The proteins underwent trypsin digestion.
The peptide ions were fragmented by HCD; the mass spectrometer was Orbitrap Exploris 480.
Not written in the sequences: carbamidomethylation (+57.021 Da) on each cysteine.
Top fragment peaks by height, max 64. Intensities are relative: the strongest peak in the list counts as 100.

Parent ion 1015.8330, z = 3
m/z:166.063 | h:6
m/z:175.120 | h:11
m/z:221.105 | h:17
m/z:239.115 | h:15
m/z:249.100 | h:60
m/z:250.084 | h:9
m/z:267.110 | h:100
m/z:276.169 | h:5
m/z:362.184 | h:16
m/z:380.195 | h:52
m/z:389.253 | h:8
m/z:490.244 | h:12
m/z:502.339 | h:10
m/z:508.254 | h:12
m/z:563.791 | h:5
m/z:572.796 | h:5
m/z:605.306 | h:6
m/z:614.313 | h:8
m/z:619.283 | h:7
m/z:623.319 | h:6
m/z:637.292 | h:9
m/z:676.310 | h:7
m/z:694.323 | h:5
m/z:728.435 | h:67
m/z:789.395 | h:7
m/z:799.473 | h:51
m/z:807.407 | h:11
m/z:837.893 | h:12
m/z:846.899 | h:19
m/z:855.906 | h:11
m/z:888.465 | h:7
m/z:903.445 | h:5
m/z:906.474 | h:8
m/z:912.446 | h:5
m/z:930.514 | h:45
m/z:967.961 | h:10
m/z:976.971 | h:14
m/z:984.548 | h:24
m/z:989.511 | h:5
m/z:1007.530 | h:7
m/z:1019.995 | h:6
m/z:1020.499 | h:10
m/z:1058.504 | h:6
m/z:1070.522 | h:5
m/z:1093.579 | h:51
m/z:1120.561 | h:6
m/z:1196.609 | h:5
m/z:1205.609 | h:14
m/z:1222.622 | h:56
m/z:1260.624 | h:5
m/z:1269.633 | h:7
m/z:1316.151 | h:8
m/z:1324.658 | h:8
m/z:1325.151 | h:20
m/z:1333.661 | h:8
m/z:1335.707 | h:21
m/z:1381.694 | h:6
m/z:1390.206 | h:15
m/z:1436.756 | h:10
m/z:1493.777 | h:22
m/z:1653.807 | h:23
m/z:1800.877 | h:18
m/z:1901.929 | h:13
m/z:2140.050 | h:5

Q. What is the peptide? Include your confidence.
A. {"EHIQEGIVTHTFCGTIEYMAPEILTR": "firm"}

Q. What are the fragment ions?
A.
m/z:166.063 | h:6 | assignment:none
m/z:175.120 | h:11 | assignment:y1+
m/z:221.105 | h:17 | assignment:none
m/z:239.115 | h:15 | assignment:a2+
m/z:249.100 | h:60 | assignment:b2-H2O+
m/z:250.084 | h:9 | assignment:none
m/z:267.110 | h:100 | assignment:b2+
m/z:276.169 | h:5 | assignment:y2+
m/z:362.184 | h:16 | assignment:b3-H2O+
m/z:380.195 | h:52 | assignment:b3+
m/z:389.253 | h:8 | assignment:y3+
m/z:490.244 | h:12 | assignment:b4-H2O+
m/z:502.339 | h:10 | assignment:y4+
m/z:508.254 | h:12 | assignment:b4+
m/z:563.791 | h:5 | assignment:b10-H2O++
m/z:572.796 | h:5 | assignment:b10++
m/z:605.306 | h:6 | assignment:none
m/z:614.313 | h:8 | assignment:b11-H2O++
m/z:619.283 | h:7 | assignment:b5-H2O+
m/z:623.319 | h:6 | assignment:b11++
m/z:637.292 | h:9 | assignment:none
m/z:676.310 | h:7 | assignment:b6-H2O+
m/z:694.323 | h:5 | assignment:b6+
m/z:728.435 | h:67 | assignment:y6+
m/z:789.395 | h:7 | assignment:b7-H2O+
m/z:799.473 | h:51 | assignment:y7+
m/z:807.407 | h:11 | assignment:b7+
m/z:837.893 | h:12 | assignment:none
m/z:846.899 | h:19 | assignment:b15-H2O++
m/z:855.906 | h:11 | assignment:b15++
m/z:888.465 | h:7 | assignment:b8-H2O+
m/z:903.445 | h:5 | assignment:b16-H2O++
m/z:906.474 | h:8 | assignment:b8+
m/z:912.446 | h:5 | assignment:b16++
m/z:930.514 | h:45 | assignment:y8+
m/z:967.961 | h:10 | assignment:b17-H2O++
m/z:976.971 | h:14 | assignment:b17++
m/z:984.548 | h:24 | assignment:none
m/z:989.511 | h:5 | assignment:b9-H2O+
m/z:1007.530 | h:7 | assignment:b9+
m/z:1019.995 | h:6 | assignment:y17++
m/z:1020.499 | h:10 | assignment:y17++ iso1
m/z:1058.504 | h:6 | assignment:b18++
m/z:1070.522 | h:5 | assignment:y18++
m/z:1093.579 | h:51 | assignment:y9+
m/z:1120.561 | h:6 | assignment:none
m/z:1196.609 | h:5 | assignment:none
m/z:1205.609 | h:14 | assignment:none
m/z:1222.622 | h:56 | assignment:y10+
m/z:1260.624 | h:5 | assignment:y22-H2O++
m/z:1269.633 | h:7 | assignment:y22++
m/z:1316.151 | h:8 | assignment:none
m/z:1324.658 | h:8 | assignment:y23-H2O++
m/z:1325.151 | h:20 | assignment:y23-NH3++
m/z:1333.661 | h:8 | assignment:y23++
m/z:1335.707 | h:21 | assignment:y11+
m/z:1381.694 | h:6 | assignment:y24-NH3++
m/z:1390.206 | h:15 | assignment:y24++
m/z:1436.756 | h:10 | assignment:y12+
m/z:1493.777 | h:22 | assignment:y13+
m/z:1653.807 | h:23 | assignment:y14+
m/z:1800.877 | h:18 | assignment:y15+
m/z:1901.929 | h:13 | assignment:y16+
m/z:2140.050 | h:5 | assignment:y18+

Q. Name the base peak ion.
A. m/z: 267.110 | Ion: b2+ | Description: the first 2 residues (EH), charge 1+

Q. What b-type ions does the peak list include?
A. b2, b3, b4, b6, b7, b8, b9, b10, b11, b15, b16, b17 and b18.